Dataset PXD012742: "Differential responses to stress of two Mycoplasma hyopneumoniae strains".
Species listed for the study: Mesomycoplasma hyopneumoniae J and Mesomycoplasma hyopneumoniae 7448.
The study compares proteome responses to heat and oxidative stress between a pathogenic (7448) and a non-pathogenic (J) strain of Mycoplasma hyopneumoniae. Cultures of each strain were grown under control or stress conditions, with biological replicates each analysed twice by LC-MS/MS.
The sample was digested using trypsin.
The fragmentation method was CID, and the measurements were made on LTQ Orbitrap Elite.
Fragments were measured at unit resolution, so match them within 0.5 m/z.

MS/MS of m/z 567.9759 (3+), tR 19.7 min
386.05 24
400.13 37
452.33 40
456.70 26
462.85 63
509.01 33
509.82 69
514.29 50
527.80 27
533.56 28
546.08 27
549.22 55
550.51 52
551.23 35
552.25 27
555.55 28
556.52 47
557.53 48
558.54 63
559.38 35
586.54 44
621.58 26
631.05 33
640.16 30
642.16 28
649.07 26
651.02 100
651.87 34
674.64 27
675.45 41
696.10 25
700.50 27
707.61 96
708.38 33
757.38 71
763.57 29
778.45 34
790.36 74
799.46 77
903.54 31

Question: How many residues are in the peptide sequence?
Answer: The peptide has 15 residues.

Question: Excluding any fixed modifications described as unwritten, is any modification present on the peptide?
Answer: No, nothing to report.

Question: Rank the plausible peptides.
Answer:
* KQEISNVLDESQIAK, 99%

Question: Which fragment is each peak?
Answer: 799.46 b_7 | 790.36 y_7 | 514.29 b_9++ | 675.45 y_6 | 452.33 y_8++ | 400.13 b_7++ | 778.45 b_14++ | 903.54 y_8 | 700.50 b_6 | 456.70 b_8++

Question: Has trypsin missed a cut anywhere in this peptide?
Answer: 1, after K1.

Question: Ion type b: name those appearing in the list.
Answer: b6, b7, b8, b9 and b14.

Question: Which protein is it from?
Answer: ATP-dependent protease binding protein (clpB, Q4A8R1, Mesomycoplasma hyopneumoniae), residues 361 to 375.